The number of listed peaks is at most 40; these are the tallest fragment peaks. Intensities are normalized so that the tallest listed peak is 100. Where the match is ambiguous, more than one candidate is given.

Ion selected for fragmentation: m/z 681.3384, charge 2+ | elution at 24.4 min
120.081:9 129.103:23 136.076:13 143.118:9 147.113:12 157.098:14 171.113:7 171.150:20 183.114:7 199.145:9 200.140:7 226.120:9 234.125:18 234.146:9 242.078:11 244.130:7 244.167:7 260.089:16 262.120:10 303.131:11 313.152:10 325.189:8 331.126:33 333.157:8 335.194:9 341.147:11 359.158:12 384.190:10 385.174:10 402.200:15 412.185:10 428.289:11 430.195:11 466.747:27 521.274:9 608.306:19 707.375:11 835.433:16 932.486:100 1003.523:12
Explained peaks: 147.113 -> y1 +K; 234.146 -> y2 +S; 335.194 -> y3 +T; 521.274 -> y4 +W; 608.306 -> y5 +S; 707.375 -> y6 +V; 835.433 -> y8 +GA; 932.486 -> y9 +P; 466.747 -> y9^2+; 1003.523 -> y10 +A; 157.098 -> b2 +VG; 244.130 -> b3 +S; 359.158 -> b4 +D; 430.195 -> b5 +A; 226.120 -> b3-18; 341.147 -> b4-18; 412.185 -> b5-18; 129.103 -> a2; 402.200 -> a5; 143.118 -> int AV-28; 171.113 -> int AV; 242.078 -> int GSD-18; 260.089 -> int GSD; 325.189 -> int PGAV; 331.126 -> int GSDA
Assignment: VGSDAPGAVSWTSK
Assignment confidence: 99%
Modified residues: none
Molecular formula: C59H92N16O21
Theoretical neutral mass: 1360.6623 Da
Bond coverage: 11 of 13
Measured neutral mass: 1360.662 Da
Order taken from the database: V1-G2, G7-A8

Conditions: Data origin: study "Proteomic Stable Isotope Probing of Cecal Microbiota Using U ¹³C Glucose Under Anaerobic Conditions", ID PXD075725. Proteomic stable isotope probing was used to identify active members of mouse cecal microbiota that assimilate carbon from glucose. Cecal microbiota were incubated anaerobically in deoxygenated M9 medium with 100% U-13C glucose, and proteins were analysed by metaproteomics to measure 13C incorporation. Proteins were proteolysed with trypsin. The instrument was Orbitrap Fusion Lumos, and the fragmentation method was HCD.